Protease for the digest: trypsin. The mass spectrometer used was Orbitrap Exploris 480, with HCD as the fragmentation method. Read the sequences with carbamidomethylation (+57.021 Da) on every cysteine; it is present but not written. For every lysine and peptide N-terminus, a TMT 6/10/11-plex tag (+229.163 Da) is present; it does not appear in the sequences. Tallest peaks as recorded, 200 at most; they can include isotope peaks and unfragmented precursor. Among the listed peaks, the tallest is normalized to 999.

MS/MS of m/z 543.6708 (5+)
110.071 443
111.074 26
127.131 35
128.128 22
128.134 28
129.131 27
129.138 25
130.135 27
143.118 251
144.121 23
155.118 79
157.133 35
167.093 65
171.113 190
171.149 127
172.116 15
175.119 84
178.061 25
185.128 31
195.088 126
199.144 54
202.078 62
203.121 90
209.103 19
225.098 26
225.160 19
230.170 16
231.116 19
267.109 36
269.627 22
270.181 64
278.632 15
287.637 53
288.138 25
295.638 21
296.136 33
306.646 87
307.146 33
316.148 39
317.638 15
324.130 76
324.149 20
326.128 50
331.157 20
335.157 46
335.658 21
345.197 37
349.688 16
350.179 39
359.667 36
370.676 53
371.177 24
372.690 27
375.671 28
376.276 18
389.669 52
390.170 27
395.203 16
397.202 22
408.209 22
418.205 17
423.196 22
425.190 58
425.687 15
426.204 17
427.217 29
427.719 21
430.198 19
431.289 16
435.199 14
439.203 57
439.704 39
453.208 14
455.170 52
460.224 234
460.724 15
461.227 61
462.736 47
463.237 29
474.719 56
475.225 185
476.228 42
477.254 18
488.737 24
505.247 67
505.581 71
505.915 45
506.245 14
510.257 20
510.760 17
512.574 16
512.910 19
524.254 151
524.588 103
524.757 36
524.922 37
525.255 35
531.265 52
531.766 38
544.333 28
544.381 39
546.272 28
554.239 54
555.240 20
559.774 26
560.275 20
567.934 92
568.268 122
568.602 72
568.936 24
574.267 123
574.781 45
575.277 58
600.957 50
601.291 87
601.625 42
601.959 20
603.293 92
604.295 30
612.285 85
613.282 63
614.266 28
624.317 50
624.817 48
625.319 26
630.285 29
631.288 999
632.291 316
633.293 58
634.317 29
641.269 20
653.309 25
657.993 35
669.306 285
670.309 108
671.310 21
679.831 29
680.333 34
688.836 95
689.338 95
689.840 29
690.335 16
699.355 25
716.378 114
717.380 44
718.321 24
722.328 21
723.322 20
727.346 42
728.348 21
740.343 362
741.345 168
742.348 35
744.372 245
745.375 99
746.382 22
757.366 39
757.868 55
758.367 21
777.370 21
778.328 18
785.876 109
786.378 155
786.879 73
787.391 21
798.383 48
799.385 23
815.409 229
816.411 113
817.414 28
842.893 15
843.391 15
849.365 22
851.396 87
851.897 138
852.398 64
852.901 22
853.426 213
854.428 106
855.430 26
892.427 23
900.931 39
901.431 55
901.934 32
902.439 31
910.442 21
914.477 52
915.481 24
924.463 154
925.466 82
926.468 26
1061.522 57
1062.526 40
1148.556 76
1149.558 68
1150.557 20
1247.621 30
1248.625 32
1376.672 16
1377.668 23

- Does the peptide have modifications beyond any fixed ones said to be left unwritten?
  No, nothing to report.

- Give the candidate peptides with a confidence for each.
  DDNGLAVVMGHEVSHALAGHGNER, probability 99%

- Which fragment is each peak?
  631.29: b(4), 110.07: imm. H, 740.34: y(7), 632.29: b(4) M+1, 669.31: y(6), 143.12: int. GL-CO, 744.37: b(5), 460.22: b(2), 815.41: b(6), 853.43: y(8), 171.11: int. GL, 475.23: y(4), 741.35: y(7) M+1, 786.38: y(15) 2+ M+1, 924.46: y(9), 524.25: y(15) 3+, 851.90: y(16) 2+ M+1, 171.15: int. VV-CO, 195.09: int. GH, 574.27: b(3), 568.27: y(16) 3+ M+1, 716.38: a(5), 816.41: b(6) M+1, 785.88: y(15) 2+, 670.31: y(6) M+1, 854.43: y(8) M+1, 524.59: y(15) 3+ M+1, 745.38: b(5) M+1, 688.84: y(13) 2+, 689.34: y(13) 2+ M+1, 567.93: y(16) 3+, 603.29: a(4), 203.12: int. VM-CO, 601.29: y(17) 3+ M+1, 851.40: y(16) 2+, 306.65: y(5) 2+, 612.29: y(5), 175.12: y(1), 925.47: y(9) M+1, 1148.56: y(11), 324.13: int. GHE, 786.88: y(15) 2+ M+2, 568.60: y(16) 3+ M+2, 505.58: y(14) 3+ M+1, 1149.56: y(11) M+1, 505.25: y(14) 3+, 167.09: int. GH-CO, 852.40: y(16) 2+ M+2, 270.18: int. AVV, 461.23: b(2) M+1, 633.29: b(4) M+2, 1061.52: y(10), 757.87: y(14) 2+ M+1, 901.43: y(17) 2+ M+1, 199.14: int. VV, 370.68: y(7) 2+, 531.27: y(10) 2+, 914.48: b(7), 455.17: int. MGHE, 326.13: int. MGH, 600.96: y(17) 3+, 624.32: y(12) 2+, 624.82: y(12) 2+ M+1, 798.38: b(6)-NH3, 462.74: y(9) 2+, 335.16: y(6) 2+, 505.92: y(14) 3+ M+2, 574.78: y(11) 2+, 717.38: a(5) M+1, 601.63: y(17) 3+ M+2, 476.23: y(4) M+1, 727.35: b(5)-NH3, 1062.53: y(10) M+1, 900.93: y(17) 2+, 316.15: int. EVS, 757.37: y(14) 2+, 531.77: y(10) 2+ M+1, 524.92: y(15) 3+ M+2, 345.20: b(1), 267.11: int. HE, 742.35: y(7) M+2, 127.13: reporter ion, 157.13: int. LA-CO, 525.26: y(15) 3+ M+3, 680.33: y(13)-H2O 2+ M+1, 307.15: y(5) 2+ M+1, 296.14: int. SHA, 901.93: y(17) 2+ M+2, 1248.63: y(12) M+1, 902.44: y(17) 2+ M+3, 185.13: int. LA, 1247.62: y(12), 604.30: a(4) M+1, 689.84: y(13) 2+ M+2, 427.22: y(8) 2+, 679.83: y(13)-H2O 2+, 463.24: y(9) 2+ M+1, 128.13: reporter ion, 546.27: a(3), 817.41: b(6) M+2, 614.27: b(4)-NH3, 130.14: reporter ion, 129.13: reporter ion, 111.07: imm. H M+1, 855.43: y(8) M+2, 225.10: int. SH, 625.32: y(12) 2+ M+2, 926.47: y(9) M+2, 288.14: int. VMG, 129.14: reporter ion, 915.48: b(7) M+1, 568.94: y(16) 3+ M+3, 371.18: y(7) 2+ M+1, 144.12: int. GL-CO M+1, 799.39: b(6)-NH3 M+1, 1377.67: y(13) M+1, 852.90: y(16) 2+ M+3, 128.13: reporter ion, 746.38: b(5) M+2, 423.20: int. GHEV, 427.72: y(8) 2+ M+1, 758.37: y(14) 2+ M+2, 671.31: y(6) M+2, 722.33: y(7)-H2O, 728.35: b(5)-NH3 M+1, 335.66: y(6) 2+ M+1, 777.37: y(15)-NH3 2+, 1150.56: y(11) M+2, 723.32: y(7)-NH3, 601.96: y(17) 3+ M+3, 231.12: int. VM, 209.10: int. HA, 418.21: y(3), 230.17: whole tag, 1376.67: y(13), 395.20: int. VSHA, 172.12: int. GL M+1, 453.21: int. HEVS

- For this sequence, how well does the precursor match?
  Calculated m/z 543.6711 implies an error of -0.6 ppm.

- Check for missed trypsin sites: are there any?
  None present.

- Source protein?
  M48 family peptidase (EU348_13420, A0A411DP76, Chryseobacterium indologenes), residues 126 to 149 (shared; other genes: 1).